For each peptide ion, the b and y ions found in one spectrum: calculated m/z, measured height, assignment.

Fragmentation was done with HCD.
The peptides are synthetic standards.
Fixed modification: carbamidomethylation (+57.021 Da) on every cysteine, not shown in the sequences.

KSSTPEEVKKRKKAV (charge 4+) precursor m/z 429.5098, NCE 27
> mz = 759.352; relInt = 4.00; label = b_7
> mz = 750.449; relInt = 4.00; label = y_13²⁺
> mz = 729.509; relInt = 3.00; label = y_6
> mz = 706.933; relInt = 15.00; label = y_12²⁺
> mz = 699.907; relInt = 3.00; label = b_12²⁺
> mz = 656.409; relInt = 97.02; label = y_11²⁺
> mz = 630.309; relInt = 9.00; label = b_6
> mz = 607.883; relInt = 47.00; label = y_10²⁺
> mz = 543.361; relInt = 83.01; label = y_9²⁺
> mz = 533.318; relInt = 15.00; label = b_14³⁺
> mz = 529.646; relInt = 33.01; label = y_14³⁺
> mz = 509.639; relInt = 3.00; label = b_13³⁺
> mz = 501.267; relInt = 5.00; label = b_5
> mz = 500.635; relInt = 5.00; label = y_13³⁺
> mz = 478.840; relInt = 41.99; label = y_8²⁺
> mz = 471.624; relInt = 13.00; label = y_12³⁺
> mz = 445.313; relInt = 1.00; label = y_4
> mz = 437.942; relInt = 100.00; label = y_11³⁺
> mz = 429.306; relInt = 25.00; label = y_7²⁺
> mz = 404.214; relInt = 37.99; label = b_4
> mz = 365.258; relInt = 4.00; label = y_6²⁺
> mz = 362.577; relInt = 13.00; label = y_9³⁺
> mz = 319.562; relInt = 18.99; label = y_8³⁺
> mz = 317.218; relInt = 2.00; label = y_3
> mz = 315.658; relInt = 2.00; label = b_6²⁺
> mz = 303.166; relInt = 5.00; label = b_3
> mz = 251.137; relInt = 4.00; label = b_5²⁺
> mz = 216.134; relInt = 5.00; label = b_2
> mz = 189.123; relInt = 1.00; label = y_2
> mz = 118.086; relInt = 5.00; label = y_1

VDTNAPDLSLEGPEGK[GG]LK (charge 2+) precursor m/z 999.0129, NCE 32
> mz = 1567.833; relInt = 8.00; label = y_14
> mz = 1496.796; relInt = 100.00; label = y_13
> mz = 1399.743; relInt = 10.00; label = y_12
> mz = 1284.716; relInt = 18.99; label = y_11
> mz = 1171.632; relInt = 47.00; label = y_10
> mz = 1084.600; relInt = 22.00; label = y_9
> mz = 971.516; relInt = 42.99; label = y_8
> mz = 842.473; relInt = 72.02; label = y_7
> mz = 785.452; relInt = 22.00; label = y_6
> mz = 748.901; relInt = 16.00; label = y_13²⁺
> mz = 559.356; relInt = 21.00; label = y_4
> mz = 502.335; relInt = 6.00; label = y_3
> mz = 501.230; relInt = 32.01; label = b_5
> mz = 430.193; relInt = 8.00; label = b_4
> mz = 316.150; relInt = 6.00; label = b_3
> mz = 260.197; relInt = 5.00; label = y_2
> mz = 215.103; relInt = 10.00; label = b_2
> mz = 147.113; relInt = 6.00; label = y_1

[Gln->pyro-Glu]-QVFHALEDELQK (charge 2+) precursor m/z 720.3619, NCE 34
> mz = 1293.611; relInt = 6.00; label = b_11
> mz = 1165.552; relInt = 17.00; label = b_10
> mz = 1082.548; relInt = 6.00; label = y_9
> mz = 1052.468; relInt = 56.01; label = b_9
> mz = 945.489; relInt = 34.01; label = y_8
> mz = 923.426; relInt = 34.01; label = b_8
> mz = 874.452; relInt = 23.00; label = y_7
> mz = 808.399; relInt = 23.00; label = b_7
> mz = 761.368; relInt = 13.00; label = y_6
> mz = 679.356; relInt = 31.01; label = b_6
> mz = 632.325; relInt = 10.00; label = y_5
> mz = 615.312; relInt = 7.00; label = y_10²⁺
> mz = 566.272; relInt = 79.00; label = b_5
> mz = 541.777; relInt = 36.01; label = y_9²⁺
> mz = 517.298; relInt = 18.01; label = y_4
> mz = 495.235; relInt = 100.00; label = b_4
> mz = 462.217; relInt = 1.00; label = b_8²⁺
> mz = 404.703; relInt = 1.00; label = b_7²⁺
> mz = 388.255; relInt = 23.00; label = y_3
> mz = 275.171; relInt = 36.01; label = y_2
> mz = 211.108; relInt = 1.00; label = b_2
> mz = 147.113; relInt = 46.00; label = y_1

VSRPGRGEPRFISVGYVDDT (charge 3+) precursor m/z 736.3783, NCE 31
> mz = 1368.679; relInt = 17.23; label = y_12
> mz = 1044.535; relInt = 6.90; label = b_19²⁺
> mz = 987.021; relInt = 17.23; label = b_18²⁺
> mz = 932.963; relInt = 10.34; label = y_17²⁺
> mz = 929.508; relInt = 20.69; label = b_17²⁺
> mz = 879.974; relInt = 27.59; label = b_16²⁺
> mz = 798.442; relInt = 17.23; label = b_15²⁺
> mz = 769.931; relInt = 10.34; label = b_14²⁺
> mz = 720.397; relInt = 3.45; label = b_13²⁺
> mz = 676.881; relInt = 6.90; label = b_12²⁺
> mz = 620.339; relInt = 41.37; label = b_11²⁺
> mz = 546.805; relInt = 6.90; label = b_10²⁺
> mz = 449.188; relInt = 3.45; label = y_4
> mz = 420.228; relInt = 100.00; label = b_8²⁺
> mz = 350.119; relInt = 6.90; label = y_3
> mz = 343.209; relInt = 10.34; label = b_3
> mz = 327.196; relInt = 10.34; label = b_6²⁺
> mz = 235.092; relInt = 24.14; label = y_2
> mz = 120.066; relInt = 27.59; label = y_1

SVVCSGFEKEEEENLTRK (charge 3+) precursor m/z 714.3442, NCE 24
> mz = 1147.559; relInt = 1.00; label = y_9
> mz = 1123.509; relInt = 1.00; label = b_10
> mz = 1018.516; relInt = 1.00; label = y_8
> mz = 997.960; relInt = 2.00; label = b_17²⁺
> mz = 977.962; relInt = 100.00; label = y_16²⁺
> mz = 928.428; relInt = 91.02; label = y_15²⁺
> mz = 919.909; relInt = 7.00; label = b_16²⁺
> mz = 889.474; relInt = 3.00; label = y_7
> mz = 848.413; relInt = 58.01; label = y_14²⁺
> mz = 804.897; relInt = 20.00; label = y_13²⁺
> mz = 776.386; relInt = 4.00; label = y_12²⁺
> mz = 760.431; relInt = 3.00; label = y_6
> mz = 702.852; relInt = 4.00; label = y_11²⁺
> mz = 638.331; relInt = 3.00; label = y_10²⁺
> mz = 631.389; relInt = 4.00; label = y_5
> mz = 533.239; relInt = 2.00; label = b_5
> mz = 517.346; relInt = 2.00; label = y_4
> mz = 509.762; relInt = 2.00; label = y_8²⁺
> mz = 446.207; relInt = 4.00; label = b_4
> mz = 445.241; relInt = 3.00; label = y_7²⁺
> mz = 404.262; relInt = 2.00; label = y_3
> mz = 380.719; relInt = 2.00; label = y_6²⁺
> mz = 316.198; relInt = 2.00; label = y_5²⁺
> mz = 286.176; relInt = 15.00; label = b_3
> mz = 187.108; relInt = 45.00; label = b_2
> mz = 147.113; relInt = 2.00; label = y_1

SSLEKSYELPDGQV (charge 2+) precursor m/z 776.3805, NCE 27
> mz = 1306.616; relInt = 5.00; label = b_12
> mz = 1264.606; relInt = 2.00; label = y_11
> mz = 1249.595; relInt = 6.00; label = b_11
> mz = 1135.563; relInt = 3.00; label = y_10
> mz = 1134.568; relInt = 1.00; label = b_10
> mz = 1037.515; relInt = 75.00; label = b_9
> mz = 924.431; relInt = 22.00; label = b_8
> mz = 795.388; relInt = 5.00; label = b_7
> mz = 757.373; relInt = 1.00; label = y_7
> mz = 717.841; relInt = 3.00; label = b_13²⁺
> mz = 653.812; relInt = 2.00; label = b_12²⁺
> mz = 632.325; relInt = 5.00; label = b_6
> mz = 628.330; relInt = 21.00; label = y_6
> mz = 567.787; relInt = 1.00; label = b_10²⁺
> mz = 545.293; relInt = 5.00; label = b_5
> mz = 519.261; relInt = 2.00; label = b_9²⁺
> mz = 515.246; relInt = 100.00; label = y_5
> mz = 418.193; relInt = 2.00; label = y_4
> mz = 417.198; relInt = 8.00; label = b_4
> mz = 303.166; relInt = 5.00; label = y_3
> mz = 288.155; relInt = 2.00; label = b_3
> mz = 246.145; relInt = 6.00; label = y_2
> mz = 175.071; relInt = 2.00; label = b_2

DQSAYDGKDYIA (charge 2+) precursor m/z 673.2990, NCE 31
> mz = 1143.459; relInt = 43.99; label = b_10
> mz = 1102.505; relInt = 20.00; label = y_10
> mz = 1015.473; relInt = 8.00; label = y_9
> mz = 980.396; relInt = 27.00; label = b_9
> mz = 944.436; relInt = 18.99; label = y_8
> mz = 865.369; relInt = 3.00; label = b_8
> mz = 781.373; relInt = 14.00; label = y_7
> mz = 680.252; relInt = 4.00; label = b_6
> mz = 666.346; relInt = 13.00; label = y_6
> mz = 609.324; relInt = 3.00; label = y_5
> mz = 572.233; relInt = 1.00; label = b_10²⁺
> mz = 565.225; relInt = 4.00; label = b_5
> mz = 490.701; relInt = 4.00; label = b_9²⁺
> mz = 402.162; relInt = 8.00; label = b_4
> mz = 331.125; relInt = 27.00; label = b_3
> mz = 244.093; relInt = 100.00; label = b_2
> mz = 203.139; relInt = 21.00; label = y_2

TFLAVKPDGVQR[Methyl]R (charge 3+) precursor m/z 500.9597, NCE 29
> mz = 872.488; relInt = 1.00; label = b_8
> mz = 841.464; relInt = 2.00; label = y_7
> mz = 700.412; relInt = 5.00; label = y_12²⁺
> mz = 629.384; relInt = 7.00; label = y_5
> mz = 626.878; relInt = 100.00; label = y_11²⁺
> mz = 570.336; relInt = 68.02; label = y_10²⁺
> mz = 534.817; relInt = 29.00; label = y_9²⁺
> mz = 485.283; relInt = 15.00; label = y_8²⁺
> mz = 473.294; relInt = 1.00; label = y_3
> mz = 433.245; relInt = 3.00; label = b_4
> mz = 421.236; relInt = 11.00; label = y_7²⁺
> mz = 362.207; relInt = 7.00; label = b_3
> mz = 315.196; relInt = 14.00; label = y_5²⁺
> mz = 249.123; relInt = 27.00; label = b_2
> mz = 175.119; relInt = 2.00; label = y_1

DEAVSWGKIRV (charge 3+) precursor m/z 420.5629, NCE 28
> mz = 845.499; relInt = 15.00; label = y_7
> mz = 758.467; relInt = 6.00; label = y_6
> mz = 572.827; relInt = 4.00; label = y_10²⁺
> mz = 572.388; relInt = 20.00; label = y_5
> mz = 515.366; relInt = 2.00; label = y_4
> mz = 508.306; relInt = 100.00; label = y_9²⁺
> mz = 472.787; relInt = 37.99; label = y_8²⁺
> mz = 423.253; relInt = 62.99; label = y_7²⁺
> mz = 387.271; relInt = 4.00; label = y_3
> mz = 379.737; relInt = 11.00; label = y_6²⁺
> mz = 316.114; relInt = 5.00; label = b_3
> mz = 286.698; relInt = 3.00; label = y_5²⁺
> mz = 274.187; relInt = 2.00; label = y_2
> mz = 245.077; relInt = 32.01; label = b_2

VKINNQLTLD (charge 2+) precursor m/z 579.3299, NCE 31
> mz = 1058.584; relInt = 3.00; label = y_9
> mz = 1024.615; relInt = 4.00; label = b_9
> mz = 911.531; relInt = 62.99; label = b_8
> mz = 810.483; relInt = 32.01; label = b_7
> mz = 697.399; relInt = 31.01; label = b_6
> mz = 569.341; relInt = 7.00; label = b_5
> mz = 529.796; relInt = 4.00; label = y_9²⁺
> mz = 512.811; relInt = 4.00; label = b_9²⁺
> mz = 461.261; relInt = 5.00; label = y_4
> mz = 456.269; relInt = 33.01; label = b_8²⁺
> mz = 455.298; relInt = 8.00; label = b_4
> mz = 405.745; relInt = 6.00; label = b_7²⁺
> mz = 349.203; relInt = 18.99; label = b_6²⁺
> mz = 348.177; relInt = 16.00; label = y_3
> mz = 341.255; relInt = 7.00; label = b_3
> mz = 247.129; relInt = 100.00; label = y_2
> mz = 228.171; relInt = 23.00; label = b_2
> mz = 134.045; relInt = 18.99; label = y_1

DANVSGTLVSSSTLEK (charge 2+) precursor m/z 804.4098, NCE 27
> mz = 1307.705; relInt = 9.00; label = y_13
> mz = 1208.637; relInt = 100.00; label = y_12
> mz = 1121.605; relInt = 39.99; label = y_11
> mz = 1064.583; relInt = 10.00; label = y_10
> mz = 963.536; relInt = 18.01; label = y_9
> mz = 857.436; relInt = 4.00; label = b_9
> mz = 850.452; relInt = 36.01; label = y_8
> mz = 758.368; relInt = 4.00; label = b_8
> mz = 751.383; relInt = 39.99; label = y_7
> mz = 664.351; relInt = 10.00; label = y_6
> mz = 645.284; relInt = 5.00; label = b_7
> mz = 577.319; relInt = 5.00; label = y_5
> mz = 490.287; relInt = 4.00; label = y_4
> mz = 487.215; relInt = 8.00; label = b_5
> mz = 400.183; relInt = 24.00; label = b_4
> mz = 389.239; relInt = 3.00; label = y_3
> mz = 301.114; relInt = 68.02; label = b_3
> mz = 276.155; relInt = 4.00; label = y_2
> mz = 187.071; relInt = 10.00; label = b_2
> mz = 147.113; relInt = 6.00; label = y_1